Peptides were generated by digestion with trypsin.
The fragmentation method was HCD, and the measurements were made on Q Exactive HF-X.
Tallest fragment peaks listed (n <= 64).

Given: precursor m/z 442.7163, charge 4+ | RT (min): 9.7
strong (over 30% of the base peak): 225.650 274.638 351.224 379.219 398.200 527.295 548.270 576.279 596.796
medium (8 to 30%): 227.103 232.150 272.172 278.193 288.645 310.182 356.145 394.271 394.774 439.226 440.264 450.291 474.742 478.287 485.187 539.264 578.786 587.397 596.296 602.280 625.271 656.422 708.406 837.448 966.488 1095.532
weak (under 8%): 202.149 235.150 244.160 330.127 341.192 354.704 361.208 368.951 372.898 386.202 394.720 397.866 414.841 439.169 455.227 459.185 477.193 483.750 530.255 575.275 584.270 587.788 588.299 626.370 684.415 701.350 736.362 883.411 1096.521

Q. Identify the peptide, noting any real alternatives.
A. R(+6.02)S(+79.97)FVPEEEK(+4.03)HEER(+6.02) (confidence 0.99)

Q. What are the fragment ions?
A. b3-H3PO4 (379.219); y4 (576.279); b9^2 (596.796); y8^2 (548.270); b9^3 (398.200); y8-H2O^2 (539.264); y2 (310.182); int(PE) (227.103); y7 (966.488); y3 (439.226); y5 (708.406); b4-H3PO4 (478.287); y7-H2O^2 (474.742); y4^2 (288.645); y8 (1095.532); y6 (837.448); b2-H3PO4 (232.150); int(PEE) (356.145); int(PEEE) (485.187); b3 (477.193); b2 (330.127); y7^2 (483.750); b3-H2O (459.185); b9-H2O^2 (587.788); y5^2 (354.704)